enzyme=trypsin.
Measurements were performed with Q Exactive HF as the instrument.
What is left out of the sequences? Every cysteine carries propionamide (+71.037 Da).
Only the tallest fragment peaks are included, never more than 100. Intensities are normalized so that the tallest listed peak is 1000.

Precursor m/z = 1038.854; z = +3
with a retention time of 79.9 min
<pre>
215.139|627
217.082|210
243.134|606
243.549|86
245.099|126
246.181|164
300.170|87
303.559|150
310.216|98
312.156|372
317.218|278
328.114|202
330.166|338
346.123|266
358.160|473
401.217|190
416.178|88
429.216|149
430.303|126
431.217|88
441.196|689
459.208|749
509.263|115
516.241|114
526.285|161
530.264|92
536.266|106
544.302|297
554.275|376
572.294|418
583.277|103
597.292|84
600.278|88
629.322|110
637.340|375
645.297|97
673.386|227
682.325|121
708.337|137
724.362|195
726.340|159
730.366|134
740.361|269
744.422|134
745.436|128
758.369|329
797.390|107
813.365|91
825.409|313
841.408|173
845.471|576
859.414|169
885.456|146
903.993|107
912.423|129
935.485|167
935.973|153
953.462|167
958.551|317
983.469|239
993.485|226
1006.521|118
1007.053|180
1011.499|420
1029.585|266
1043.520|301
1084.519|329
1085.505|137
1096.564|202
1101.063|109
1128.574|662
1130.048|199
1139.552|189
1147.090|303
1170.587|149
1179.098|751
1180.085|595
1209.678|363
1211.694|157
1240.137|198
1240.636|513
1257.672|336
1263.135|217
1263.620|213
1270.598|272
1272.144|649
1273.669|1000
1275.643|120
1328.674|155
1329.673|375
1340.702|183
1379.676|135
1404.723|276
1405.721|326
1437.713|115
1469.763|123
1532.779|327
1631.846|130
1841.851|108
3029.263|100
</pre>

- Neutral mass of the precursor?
  M = (m/z − 1.00728) × 3 = 3113.540 Da.

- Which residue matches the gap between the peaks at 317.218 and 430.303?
  The step is 113.085; leucine or isoleucine (L/I) has residue mass 113.084 and matches it.

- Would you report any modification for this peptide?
  Yes, list oxidation on M18.

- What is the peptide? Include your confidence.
  LEDTLWTGLTDTHVQMPM[Oxidation]AITAENLAVK (almost certain, 98%)

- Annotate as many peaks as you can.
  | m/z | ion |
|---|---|
| 246.181 | y2 +VK |
| 317.218 | y3 +A |
| 430.303 | y4 +L |
| 673.386 | y6 +EN |
| 744.422 | y7 +A |
| 845.471 | y8 +T |
| 958.551 | y9 +I |
| 1029.585 | y10 +A |
| 1273.669 | y12 +PM[Oxidation] |
| 637.340 | y12^2+ |
| 1404.723 | y13 +M |
| 1532.779 | y14 +Q |
| 1631.846 | y15 +V |
| 935.485 | y17^2+ +TH |
| 1043.520 | y19^2+ +TD |
| 1128.574 | y21^2+ +GL |
| 1179.098 | y22^2+ +T |
| 1272.144 | y23^2+ +W |
| 1328.674 | y24^2+ +L |
| 243.134 | b2 +LE |
| 358.160 | b3 +D |
| 459.208 | b4 +T |
| 572.294 | b5 +L |
| 758.369 | b6 +W |
| 859.414 | b7 +T |
| 1841.851 | b16 |
| 1209.678 | y12-CH4SO |
| 1096.564 | y21-CH4SO^2+ |
| 1147.090 | y22-CH4SO^2+ |
| 1170.587 | y22-NH3^2+ |
| 1240.137 | y23-CH4SO^2+ |
| 1263.135 | y23-H2O^2+ |
| 1263.620 | y23-NH3^2+ |
| 441.196 | b4-H2O |
| 554.275 | b5-H2O |
| 740.361 | b6-H2O |
| 841.408 | b7-H2O |
| 1011.499 | b9-H2O |
| 912.423 | b16-H2O^2+ |
| 215.139 | a2 |
| 330.166 | a3 |
| 217.082 | DT internal |
| 300.170 | LW internal |
| 328.114 | EDT-H2O internal |
| 346.123 | EDT internal |
| 401.217 | TLW internal |
| 416.178 | TAEN internal |
| 429.216 | PM[Oxidation]AI internal |
| 516.241 | DTLW internal |
| 530.264 | PM[Oxidation]AIT internal |
| 1240.636 | y23-CH4SO^2+ 13C |
| 1405.721 | y13 13C |

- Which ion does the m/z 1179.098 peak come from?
  The peak at m/z 1179.098 comes from y22^2+, that is, the last 22 residues (TGLTDTHVQMPMAITAENLAVK), charge 2+.

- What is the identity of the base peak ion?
  The peak at m/z 1273.669 is assigned to y12, which represents the last 12 residues (PMAITAENLAVK), charge 1+.

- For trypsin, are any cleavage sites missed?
  No missed cleavages.

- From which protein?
  3-ketoacyl-CoA thiolase, mitochondrial (ACAA2, Q3T0R7), residues 144 to 171.